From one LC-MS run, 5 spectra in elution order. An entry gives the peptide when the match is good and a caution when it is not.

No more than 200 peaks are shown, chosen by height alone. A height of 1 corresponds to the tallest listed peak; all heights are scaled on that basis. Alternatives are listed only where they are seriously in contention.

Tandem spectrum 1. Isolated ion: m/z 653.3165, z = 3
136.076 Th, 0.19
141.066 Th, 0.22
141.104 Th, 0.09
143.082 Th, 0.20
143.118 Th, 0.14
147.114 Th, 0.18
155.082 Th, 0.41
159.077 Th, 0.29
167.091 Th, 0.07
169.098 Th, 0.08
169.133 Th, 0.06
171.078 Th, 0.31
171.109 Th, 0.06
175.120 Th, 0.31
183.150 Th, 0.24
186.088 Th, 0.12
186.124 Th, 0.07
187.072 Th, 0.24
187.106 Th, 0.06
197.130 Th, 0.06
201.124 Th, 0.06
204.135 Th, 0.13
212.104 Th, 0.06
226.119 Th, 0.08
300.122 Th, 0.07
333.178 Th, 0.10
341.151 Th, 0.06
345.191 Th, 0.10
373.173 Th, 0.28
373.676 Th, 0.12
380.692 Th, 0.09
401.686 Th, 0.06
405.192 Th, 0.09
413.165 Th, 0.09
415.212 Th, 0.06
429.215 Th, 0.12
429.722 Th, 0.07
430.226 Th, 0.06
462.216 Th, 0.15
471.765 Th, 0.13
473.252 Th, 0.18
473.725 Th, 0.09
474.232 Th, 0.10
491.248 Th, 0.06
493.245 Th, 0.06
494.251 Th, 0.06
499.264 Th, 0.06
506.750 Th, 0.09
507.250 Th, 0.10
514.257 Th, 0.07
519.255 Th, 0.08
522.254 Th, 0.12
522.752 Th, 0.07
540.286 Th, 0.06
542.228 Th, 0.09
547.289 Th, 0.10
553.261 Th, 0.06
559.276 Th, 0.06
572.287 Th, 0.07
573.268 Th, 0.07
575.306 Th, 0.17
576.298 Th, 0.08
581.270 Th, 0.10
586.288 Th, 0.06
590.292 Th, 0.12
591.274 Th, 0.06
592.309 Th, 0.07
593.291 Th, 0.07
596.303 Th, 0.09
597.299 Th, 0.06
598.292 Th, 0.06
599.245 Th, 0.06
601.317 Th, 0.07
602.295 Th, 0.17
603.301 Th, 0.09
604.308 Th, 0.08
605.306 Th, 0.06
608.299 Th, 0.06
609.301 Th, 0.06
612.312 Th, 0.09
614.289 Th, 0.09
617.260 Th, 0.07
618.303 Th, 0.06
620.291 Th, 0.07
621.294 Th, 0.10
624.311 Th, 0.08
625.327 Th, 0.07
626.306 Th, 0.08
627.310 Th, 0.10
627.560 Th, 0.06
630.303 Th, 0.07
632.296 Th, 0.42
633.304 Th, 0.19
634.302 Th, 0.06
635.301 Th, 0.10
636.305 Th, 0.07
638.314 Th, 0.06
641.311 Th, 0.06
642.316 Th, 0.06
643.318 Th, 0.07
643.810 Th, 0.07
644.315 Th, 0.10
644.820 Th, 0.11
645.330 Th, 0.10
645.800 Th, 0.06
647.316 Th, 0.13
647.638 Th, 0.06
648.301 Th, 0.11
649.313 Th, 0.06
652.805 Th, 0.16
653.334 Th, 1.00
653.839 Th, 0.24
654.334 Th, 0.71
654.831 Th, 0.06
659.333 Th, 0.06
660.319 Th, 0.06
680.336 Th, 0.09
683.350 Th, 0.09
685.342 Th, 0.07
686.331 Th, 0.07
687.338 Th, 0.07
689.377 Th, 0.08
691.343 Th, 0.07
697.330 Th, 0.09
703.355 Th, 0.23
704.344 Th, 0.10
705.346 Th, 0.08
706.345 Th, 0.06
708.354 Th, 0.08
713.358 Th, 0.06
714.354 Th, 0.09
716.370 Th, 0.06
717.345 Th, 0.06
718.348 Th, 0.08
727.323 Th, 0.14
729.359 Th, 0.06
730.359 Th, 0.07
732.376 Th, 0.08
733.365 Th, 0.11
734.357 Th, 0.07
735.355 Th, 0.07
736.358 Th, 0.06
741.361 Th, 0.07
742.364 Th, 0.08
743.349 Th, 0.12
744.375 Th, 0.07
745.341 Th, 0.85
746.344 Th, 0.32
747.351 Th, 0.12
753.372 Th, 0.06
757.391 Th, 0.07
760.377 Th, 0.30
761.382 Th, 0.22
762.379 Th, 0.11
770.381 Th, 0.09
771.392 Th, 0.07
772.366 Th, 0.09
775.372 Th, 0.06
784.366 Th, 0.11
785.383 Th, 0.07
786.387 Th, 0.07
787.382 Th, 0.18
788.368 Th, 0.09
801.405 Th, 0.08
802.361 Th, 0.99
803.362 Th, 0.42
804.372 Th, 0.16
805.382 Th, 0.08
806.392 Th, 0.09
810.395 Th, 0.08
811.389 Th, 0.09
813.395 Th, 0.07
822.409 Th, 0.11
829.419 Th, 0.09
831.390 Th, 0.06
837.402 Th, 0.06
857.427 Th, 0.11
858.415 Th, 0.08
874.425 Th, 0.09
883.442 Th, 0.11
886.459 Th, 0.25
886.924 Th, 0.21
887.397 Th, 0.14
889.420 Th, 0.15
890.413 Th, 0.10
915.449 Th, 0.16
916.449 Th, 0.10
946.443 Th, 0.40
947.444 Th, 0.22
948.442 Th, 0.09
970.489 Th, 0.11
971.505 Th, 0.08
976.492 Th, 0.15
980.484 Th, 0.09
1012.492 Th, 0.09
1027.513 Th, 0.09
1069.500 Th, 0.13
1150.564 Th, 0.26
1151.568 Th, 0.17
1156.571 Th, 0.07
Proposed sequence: GEP[Oxidation]GPHGIQGPIGP[Oxidation]P[Oxidation]GEEGK
Confidence: 70%
Marked peaks: y1 at 147.114; a2 at 159.077; y3^2+ at 167.091; y2-18 at 186.124; b2 at 187.072; y2-17 at 187.106; y2 at 204.135; b3 at 300.122; y3 at 333.178; y7^2+ at 373.173; y7^2+ iso1 at 373.676; y8^2+ at 401.686; internal P[Oxidation]GPH at 405.192; internal P[Oxidation]P[Oxidation]GE at 413.165; y4 at 462.216; b10^2+ at 473.725; y10^2+ at 506.750; y10^2+ iso1 at 507.250; b11^2+ at 522.254; b11^2+ iso1 at 522.752; y12-18^2+ at 590.292; b13-18^2+ at 598.292; y6-18 at 614.289; y6 at 632.296; y6 iso1 at 633.304; y6 iso2 at 634.302; p-18^3+ at 647.316; p-17^3+ at 647.638; y7-18 at 727.323; b8-18 at 743.349; y7 at 745.341; y7 iso1 at 746.344; y7 iso2 at 747.351; y16^2+ at 801.405; y8 at 802.361; y8 iso1 at 803.362; y8 iso2 at 804.372; y8 iso3 at 805.382; b17^2+ at 813.395; b9 at 889.420; y9 at 915.449; y9 iso1 at 916.449; b10 at 946.443; b10 iso1 at 947.444; b10 iso2 at 948.442; y10 at 1012.492; b12 at 1156.571

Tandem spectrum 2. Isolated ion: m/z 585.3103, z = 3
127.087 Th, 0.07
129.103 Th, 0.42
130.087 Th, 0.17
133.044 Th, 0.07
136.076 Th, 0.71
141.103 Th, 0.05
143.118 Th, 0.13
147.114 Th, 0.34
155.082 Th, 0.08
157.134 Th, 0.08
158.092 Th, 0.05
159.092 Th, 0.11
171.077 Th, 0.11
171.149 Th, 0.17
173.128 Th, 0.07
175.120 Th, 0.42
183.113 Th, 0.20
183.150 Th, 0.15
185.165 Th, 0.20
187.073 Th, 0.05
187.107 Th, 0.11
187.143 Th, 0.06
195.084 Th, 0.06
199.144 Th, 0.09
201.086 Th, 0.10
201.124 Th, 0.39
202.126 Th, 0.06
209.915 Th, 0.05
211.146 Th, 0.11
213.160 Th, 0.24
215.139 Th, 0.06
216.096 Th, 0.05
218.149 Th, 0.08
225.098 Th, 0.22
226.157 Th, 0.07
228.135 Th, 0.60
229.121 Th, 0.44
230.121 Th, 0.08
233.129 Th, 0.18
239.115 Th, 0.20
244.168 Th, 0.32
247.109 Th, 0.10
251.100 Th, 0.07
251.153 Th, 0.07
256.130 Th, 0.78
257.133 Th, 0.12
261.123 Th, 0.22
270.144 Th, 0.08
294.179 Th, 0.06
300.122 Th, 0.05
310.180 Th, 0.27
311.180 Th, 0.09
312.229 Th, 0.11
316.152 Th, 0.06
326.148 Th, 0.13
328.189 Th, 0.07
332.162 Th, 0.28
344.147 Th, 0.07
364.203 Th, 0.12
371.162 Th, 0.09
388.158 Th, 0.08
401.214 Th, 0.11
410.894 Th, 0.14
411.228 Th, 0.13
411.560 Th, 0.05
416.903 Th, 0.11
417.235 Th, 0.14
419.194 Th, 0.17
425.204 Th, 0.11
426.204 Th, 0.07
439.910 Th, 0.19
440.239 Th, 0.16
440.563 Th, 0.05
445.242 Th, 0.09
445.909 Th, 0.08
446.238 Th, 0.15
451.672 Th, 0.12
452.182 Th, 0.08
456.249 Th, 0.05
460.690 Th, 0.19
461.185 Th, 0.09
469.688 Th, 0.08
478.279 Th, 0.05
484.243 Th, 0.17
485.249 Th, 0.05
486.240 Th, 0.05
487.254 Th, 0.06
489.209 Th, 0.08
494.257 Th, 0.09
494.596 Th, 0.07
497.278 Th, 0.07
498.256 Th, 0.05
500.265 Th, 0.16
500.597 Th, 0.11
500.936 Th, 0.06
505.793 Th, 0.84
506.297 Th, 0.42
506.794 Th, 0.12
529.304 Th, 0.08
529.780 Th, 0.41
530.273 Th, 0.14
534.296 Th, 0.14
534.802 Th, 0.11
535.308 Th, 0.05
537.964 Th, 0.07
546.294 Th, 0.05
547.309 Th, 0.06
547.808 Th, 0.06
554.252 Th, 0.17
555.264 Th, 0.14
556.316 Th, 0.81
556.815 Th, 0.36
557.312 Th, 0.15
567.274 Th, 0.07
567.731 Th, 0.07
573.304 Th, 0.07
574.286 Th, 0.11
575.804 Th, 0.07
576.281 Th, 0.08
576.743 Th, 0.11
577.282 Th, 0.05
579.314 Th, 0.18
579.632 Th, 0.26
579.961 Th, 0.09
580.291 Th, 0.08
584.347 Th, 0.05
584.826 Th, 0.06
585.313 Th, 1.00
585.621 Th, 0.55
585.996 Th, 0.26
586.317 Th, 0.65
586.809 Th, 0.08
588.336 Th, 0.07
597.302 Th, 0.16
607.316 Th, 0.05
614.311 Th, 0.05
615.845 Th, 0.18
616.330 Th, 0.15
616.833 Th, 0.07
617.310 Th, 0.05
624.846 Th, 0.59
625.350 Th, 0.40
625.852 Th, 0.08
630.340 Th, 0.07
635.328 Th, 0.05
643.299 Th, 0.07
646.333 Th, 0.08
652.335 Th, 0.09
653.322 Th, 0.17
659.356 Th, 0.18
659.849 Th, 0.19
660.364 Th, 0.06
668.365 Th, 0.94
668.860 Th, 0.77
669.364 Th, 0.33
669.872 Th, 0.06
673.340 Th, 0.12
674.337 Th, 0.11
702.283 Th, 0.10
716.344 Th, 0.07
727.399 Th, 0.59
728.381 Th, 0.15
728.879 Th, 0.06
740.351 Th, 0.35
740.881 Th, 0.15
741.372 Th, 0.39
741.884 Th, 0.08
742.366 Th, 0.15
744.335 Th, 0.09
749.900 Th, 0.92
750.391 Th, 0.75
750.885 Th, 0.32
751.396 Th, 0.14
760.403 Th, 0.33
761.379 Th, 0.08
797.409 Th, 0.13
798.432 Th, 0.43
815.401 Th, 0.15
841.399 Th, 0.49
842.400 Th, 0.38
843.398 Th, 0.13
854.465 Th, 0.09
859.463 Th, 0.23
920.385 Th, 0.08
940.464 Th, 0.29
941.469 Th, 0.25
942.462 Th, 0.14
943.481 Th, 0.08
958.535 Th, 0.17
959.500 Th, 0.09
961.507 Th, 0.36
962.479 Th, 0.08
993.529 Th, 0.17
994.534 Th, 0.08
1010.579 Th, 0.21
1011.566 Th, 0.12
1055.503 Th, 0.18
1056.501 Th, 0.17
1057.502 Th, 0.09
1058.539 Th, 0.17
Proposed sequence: [Formyl]-GGIYSHTPVSLGRPER
Confidence: 80%
Marked peaks: Y immonium at 136.076; y1-17 at 158.092; internal SL-28 at 173.128; y1 at 175.120; internal SL-18 at 183.113; internal VS at 187.107; internal SL at 201.124; internal SL iso1 at 202.126; internal SH at 225.098; a3 at 228.135; internal HT at 239.115; b3 at 256.130; b3 iso1 at 257.133; internal SHT at 326.148; y3 at 401.214; b4 at 419.194; internal YSHT at 489.209; y9-17^2+ at 497.278; y13^3+ at 500.265; y13^3+ iso1 at 500.597; y13^3+ iso2 at 500.936; y9^2+ at 505.793; y9^2+ iso1 at 506.297; y9^2+ iso2 at 506.794; y14^3+ at 537.964; y10-18^2+ at 547.309; y10-18^2+ iso1 at 547.808; y10^2+ at 556.316; y10^2+ iso1 at 556.815; y10^2+ iso2 at 557.312; p-17^3+ at 579.632; p-17^3+ iso1 at 579.961; p-17^3+ iso2 at 580.291; y11-18^2+ at 615.845; y11-17^2+ at 616.330; y11-17^2+ iso1 at 616.833; y11^2+ at 624.846; y11^2+ iso1 at 625.350; y11^2+ iso2 at 625.852; y12-18^2+ at 659.356; y12-17^2+ at 659.849; y12^2+ at 668.365; y12^2+ iso1 at 668.860; y12^2+ iso2 at 669.364; y12^2+ iso3 at 669.872; a7 at 716.344; y13-18^2+ at 740.881; b7 at 744.335; y13^2+ at 749.900; b9 at 940.464; b9 iso1 at 941.469; y9 at 1010.579

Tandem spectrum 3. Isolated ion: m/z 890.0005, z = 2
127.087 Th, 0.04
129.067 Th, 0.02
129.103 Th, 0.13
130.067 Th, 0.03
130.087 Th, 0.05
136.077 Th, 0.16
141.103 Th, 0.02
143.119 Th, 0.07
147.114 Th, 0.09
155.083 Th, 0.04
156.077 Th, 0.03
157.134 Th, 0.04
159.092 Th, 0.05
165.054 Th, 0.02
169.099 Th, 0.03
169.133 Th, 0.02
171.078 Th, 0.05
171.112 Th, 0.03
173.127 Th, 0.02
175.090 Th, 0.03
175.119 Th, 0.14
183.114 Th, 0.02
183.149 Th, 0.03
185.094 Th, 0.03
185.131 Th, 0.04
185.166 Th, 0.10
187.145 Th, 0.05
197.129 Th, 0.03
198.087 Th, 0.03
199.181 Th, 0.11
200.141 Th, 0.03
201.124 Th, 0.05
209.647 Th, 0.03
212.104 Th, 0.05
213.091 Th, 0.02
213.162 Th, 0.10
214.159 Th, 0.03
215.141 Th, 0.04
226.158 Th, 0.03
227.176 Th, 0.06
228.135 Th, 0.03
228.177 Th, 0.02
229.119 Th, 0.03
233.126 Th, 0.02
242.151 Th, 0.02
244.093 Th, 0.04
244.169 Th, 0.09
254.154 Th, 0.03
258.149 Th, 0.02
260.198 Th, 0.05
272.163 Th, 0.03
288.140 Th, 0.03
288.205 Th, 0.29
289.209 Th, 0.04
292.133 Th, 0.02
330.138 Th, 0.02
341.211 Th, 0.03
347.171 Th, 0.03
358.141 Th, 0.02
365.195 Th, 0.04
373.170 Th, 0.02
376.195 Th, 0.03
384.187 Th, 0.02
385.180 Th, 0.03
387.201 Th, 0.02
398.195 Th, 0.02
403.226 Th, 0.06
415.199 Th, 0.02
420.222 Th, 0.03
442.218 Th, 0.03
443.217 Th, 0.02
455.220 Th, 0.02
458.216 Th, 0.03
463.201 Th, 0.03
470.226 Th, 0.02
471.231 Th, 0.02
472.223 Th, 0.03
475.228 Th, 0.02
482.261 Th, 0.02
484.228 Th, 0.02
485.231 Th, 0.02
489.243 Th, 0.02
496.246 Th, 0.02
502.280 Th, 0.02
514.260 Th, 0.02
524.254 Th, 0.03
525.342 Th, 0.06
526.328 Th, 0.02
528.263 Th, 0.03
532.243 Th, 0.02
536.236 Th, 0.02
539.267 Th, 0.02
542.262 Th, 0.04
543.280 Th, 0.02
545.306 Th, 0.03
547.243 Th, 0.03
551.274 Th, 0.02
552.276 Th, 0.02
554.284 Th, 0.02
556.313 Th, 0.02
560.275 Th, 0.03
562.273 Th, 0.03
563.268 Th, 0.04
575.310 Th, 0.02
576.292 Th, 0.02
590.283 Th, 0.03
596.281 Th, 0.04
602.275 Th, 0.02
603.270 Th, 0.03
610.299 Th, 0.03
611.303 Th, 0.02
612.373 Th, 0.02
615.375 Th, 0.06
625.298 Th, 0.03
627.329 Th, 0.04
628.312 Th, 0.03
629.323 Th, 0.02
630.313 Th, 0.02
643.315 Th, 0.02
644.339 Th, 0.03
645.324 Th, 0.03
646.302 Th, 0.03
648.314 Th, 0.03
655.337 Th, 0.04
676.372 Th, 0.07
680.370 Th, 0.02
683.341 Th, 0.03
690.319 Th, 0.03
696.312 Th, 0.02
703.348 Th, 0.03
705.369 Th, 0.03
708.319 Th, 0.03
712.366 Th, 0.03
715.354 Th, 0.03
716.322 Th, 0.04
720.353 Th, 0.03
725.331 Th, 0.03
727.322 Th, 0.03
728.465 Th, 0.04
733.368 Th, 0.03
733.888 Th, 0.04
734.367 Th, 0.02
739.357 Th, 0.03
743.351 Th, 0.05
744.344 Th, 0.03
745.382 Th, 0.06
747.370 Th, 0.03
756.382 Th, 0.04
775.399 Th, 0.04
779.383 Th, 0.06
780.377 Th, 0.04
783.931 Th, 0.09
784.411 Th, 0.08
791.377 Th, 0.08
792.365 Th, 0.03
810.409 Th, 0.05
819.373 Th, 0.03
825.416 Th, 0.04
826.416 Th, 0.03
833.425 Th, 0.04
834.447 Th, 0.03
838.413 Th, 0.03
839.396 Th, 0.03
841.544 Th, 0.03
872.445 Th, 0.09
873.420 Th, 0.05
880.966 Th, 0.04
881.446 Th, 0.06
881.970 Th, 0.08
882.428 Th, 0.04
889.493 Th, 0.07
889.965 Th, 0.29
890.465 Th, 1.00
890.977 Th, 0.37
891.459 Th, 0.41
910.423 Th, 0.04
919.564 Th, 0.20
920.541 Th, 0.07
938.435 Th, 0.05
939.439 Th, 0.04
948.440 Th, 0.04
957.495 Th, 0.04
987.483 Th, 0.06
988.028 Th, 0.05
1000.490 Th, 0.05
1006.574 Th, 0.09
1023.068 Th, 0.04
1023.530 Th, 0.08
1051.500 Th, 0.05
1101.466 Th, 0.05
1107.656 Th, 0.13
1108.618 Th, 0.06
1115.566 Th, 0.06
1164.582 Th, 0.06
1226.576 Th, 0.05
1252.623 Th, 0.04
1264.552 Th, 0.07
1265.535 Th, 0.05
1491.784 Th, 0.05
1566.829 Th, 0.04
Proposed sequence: IVTGGSDNH[Carbamidomethyl]LILVDLR
Confidence: 65%
Marked peaks: y1 at 175.119; a2 at 185.166; b2 at 213.162; y2 at 288.205; y2 iso1 at 289.209; y3 at 403.226; y5 at 615.375; b7 at 630.313; y11^2+ at 676.372; b13-17^2+ at 680.370; b8-17 at 727.322; y6 at 728.465; b8 at 744.344; y14-17^2+ at 775.399; y14^2+ at 783.931; y7 at 841.544; b9 at 938.435; b9 iso1 at 939.439; b10 at 1051.500; b11 at 1164.582; b14 at 1491.784; y14 at 1566.829

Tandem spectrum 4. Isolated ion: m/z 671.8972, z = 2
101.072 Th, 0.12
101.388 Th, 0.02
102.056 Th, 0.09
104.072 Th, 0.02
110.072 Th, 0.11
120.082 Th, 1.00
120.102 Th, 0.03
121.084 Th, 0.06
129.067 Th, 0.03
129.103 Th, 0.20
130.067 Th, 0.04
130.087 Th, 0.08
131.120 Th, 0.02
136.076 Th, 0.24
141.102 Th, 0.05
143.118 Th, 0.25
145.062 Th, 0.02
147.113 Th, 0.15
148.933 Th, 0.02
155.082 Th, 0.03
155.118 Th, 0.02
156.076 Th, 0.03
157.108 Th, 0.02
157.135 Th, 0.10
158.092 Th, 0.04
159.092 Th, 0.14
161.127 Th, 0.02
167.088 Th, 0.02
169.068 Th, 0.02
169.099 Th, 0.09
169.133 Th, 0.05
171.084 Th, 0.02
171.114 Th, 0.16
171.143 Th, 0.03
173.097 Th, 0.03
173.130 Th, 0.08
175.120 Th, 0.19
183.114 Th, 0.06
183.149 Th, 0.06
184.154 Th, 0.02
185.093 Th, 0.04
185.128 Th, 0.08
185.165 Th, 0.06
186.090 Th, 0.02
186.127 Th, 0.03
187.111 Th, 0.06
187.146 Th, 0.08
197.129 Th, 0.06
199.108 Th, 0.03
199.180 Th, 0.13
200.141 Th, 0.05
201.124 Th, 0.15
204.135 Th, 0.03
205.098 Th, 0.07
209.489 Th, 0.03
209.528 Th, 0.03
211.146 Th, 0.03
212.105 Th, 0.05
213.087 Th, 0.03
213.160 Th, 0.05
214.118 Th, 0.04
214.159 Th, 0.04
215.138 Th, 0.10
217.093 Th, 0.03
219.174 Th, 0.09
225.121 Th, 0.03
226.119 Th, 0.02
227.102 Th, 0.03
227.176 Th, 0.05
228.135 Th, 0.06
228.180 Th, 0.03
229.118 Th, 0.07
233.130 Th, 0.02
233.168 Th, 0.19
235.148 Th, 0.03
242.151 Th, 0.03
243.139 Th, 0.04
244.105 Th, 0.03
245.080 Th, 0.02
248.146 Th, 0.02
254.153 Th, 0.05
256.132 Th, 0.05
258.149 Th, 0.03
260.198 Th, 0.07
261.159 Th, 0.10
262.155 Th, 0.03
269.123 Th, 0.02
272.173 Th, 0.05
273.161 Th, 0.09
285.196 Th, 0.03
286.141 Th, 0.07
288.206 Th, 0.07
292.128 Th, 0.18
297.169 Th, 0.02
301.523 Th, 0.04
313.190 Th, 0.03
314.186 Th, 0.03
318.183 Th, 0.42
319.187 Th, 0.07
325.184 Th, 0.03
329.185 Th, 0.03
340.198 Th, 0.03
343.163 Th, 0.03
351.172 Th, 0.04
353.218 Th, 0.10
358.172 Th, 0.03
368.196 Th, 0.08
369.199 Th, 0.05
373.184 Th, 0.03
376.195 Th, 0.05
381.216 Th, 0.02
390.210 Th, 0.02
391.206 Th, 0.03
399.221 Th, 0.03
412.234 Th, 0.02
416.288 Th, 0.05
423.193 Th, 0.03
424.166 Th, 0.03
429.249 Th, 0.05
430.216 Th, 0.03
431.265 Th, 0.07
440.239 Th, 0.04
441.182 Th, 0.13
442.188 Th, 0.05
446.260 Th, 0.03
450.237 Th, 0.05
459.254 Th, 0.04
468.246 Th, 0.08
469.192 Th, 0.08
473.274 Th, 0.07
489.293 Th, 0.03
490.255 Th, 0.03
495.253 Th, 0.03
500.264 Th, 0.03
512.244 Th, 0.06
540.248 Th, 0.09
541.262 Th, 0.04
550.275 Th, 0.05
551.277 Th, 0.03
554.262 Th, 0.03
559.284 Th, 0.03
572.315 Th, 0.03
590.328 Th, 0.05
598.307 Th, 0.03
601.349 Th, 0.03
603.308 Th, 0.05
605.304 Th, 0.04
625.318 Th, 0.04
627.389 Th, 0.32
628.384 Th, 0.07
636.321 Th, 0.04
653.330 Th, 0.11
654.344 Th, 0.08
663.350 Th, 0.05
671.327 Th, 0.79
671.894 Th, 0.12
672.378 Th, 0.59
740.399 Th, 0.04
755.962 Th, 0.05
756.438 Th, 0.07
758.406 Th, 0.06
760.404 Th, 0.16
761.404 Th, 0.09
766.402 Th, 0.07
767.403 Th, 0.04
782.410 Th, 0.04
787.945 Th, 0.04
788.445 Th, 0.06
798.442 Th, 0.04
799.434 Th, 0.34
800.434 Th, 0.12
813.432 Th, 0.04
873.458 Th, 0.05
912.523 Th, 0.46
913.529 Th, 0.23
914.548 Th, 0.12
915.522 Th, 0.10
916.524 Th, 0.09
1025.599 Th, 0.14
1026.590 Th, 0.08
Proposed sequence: GLFIID[Carbamidomethyl]PNGVIK
Confidence: 75%
Marked peaks: F immonium at 120.082; F immonium iso1 at 121.084; y1-18 at 129.103; y1-17 at 130.087; a2 at 143.118; y1 at 147.113; b2 at 171.114; y2 at 260.198; internal PNG at 269.123; b3 at 318.183; b3 iso1 at 319.187; internal PNGV at 368.196; y4 at 416.288; b4 at 431.265; y6 at 627.389; p^2+ at 671.894; y7-17 at 782.410; y7 at 799.434; y7 iso1 at 800.434; y8 at 912.523; y8 iso1 at 913.529; y9 at 1025.599

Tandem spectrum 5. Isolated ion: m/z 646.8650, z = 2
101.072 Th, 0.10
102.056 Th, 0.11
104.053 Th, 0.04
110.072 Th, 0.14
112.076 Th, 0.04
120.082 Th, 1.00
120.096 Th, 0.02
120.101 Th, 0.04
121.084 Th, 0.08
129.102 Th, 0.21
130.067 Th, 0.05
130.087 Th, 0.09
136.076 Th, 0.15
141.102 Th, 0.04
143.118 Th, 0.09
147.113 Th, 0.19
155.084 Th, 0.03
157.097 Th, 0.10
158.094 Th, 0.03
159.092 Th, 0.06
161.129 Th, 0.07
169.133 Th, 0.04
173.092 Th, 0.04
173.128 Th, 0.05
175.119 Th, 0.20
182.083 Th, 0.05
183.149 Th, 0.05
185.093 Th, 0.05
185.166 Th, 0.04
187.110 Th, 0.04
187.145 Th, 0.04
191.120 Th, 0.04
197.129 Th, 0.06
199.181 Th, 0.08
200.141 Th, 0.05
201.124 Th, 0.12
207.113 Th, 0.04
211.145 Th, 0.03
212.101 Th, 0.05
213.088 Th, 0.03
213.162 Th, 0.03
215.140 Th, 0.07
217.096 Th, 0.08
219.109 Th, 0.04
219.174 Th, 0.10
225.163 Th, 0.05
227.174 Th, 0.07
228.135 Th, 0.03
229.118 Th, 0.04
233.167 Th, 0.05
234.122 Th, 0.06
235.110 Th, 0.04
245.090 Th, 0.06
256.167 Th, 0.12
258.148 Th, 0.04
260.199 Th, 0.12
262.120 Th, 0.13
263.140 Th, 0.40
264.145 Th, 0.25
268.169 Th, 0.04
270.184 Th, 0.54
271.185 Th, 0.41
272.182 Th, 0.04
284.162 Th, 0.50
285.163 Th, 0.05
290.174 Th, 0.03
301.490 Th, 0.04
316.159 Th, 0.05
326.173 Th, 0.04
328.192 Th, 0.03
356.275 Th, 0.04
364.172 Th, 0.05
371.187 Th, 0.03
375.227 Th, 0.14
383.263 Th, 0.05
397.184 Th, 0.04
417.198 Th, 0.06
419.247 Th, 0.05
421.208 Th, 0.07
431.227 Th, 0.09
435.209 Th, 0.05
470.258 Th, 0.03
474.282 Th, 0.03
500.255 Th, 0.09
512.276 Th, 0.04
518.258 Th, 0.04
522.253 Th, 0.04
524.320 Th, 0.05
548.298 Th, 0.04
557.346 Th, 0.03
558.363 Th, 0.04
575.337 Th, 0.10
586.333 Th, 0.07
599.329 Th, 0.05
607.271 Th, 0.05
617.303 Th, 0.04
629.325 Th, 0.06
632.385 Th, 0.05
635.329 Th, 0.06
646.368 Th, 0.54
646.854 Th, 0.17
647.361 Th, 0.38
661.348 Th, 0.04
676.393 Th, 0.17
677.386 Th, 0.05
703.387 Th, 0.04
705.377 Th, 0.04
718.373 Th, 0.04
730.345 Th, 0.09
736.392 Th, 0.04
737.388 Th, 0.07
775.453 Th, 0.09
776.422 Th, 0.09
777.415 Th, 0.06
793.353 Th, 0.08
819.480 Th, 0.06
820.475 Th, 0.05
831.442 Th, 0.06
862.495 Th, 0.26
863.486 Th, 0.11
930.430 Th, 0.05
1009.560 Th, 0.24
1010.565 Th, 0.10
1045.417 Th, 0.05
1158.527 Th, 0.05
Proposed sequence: [Formyl]-GVVFSVTTVDLK
Confidence: 85%
Marked peaks: F immonium at 120.082; F immonium iso1 at 121.084; y1-18 at 129.102; y1-17 at 130.087; y1 at 147.113; a2 at 157.097; b2 at 185.093; a3 at 256.167; y2 at 260.199; b3 at 284.162; b3 iso1 at 285.163; y3 at 375.227; internal TTVD at 417.198; b4 at 431.227; b5-18 at 500.255; b5 at 518.258; y5 at 575.337; b6-18 at 599.329; y6 at 676.393; b7 at 718.373; y7 at 775.453; y8 at 862.495; y9 at 1009.560; y9 iso1 at 1010.565

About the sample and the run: Biological source: Homo sapiens. FFPE sections deparaffinized (xylene, ethanol series), lysed/reduced/alkylated at 99°C, trypsin digested, C18 desalted; EASY-nLC 1200 C18 75 min gradient on Q Exactive HF-X, DDA, HCD. The sample: material: kidney biopsy, formalin-fixed paraffin-embedded; clinical group: focal segmental glomerulosclerosis (children). Proteins were proteolysed with trypsin. Fragmentation by HCD.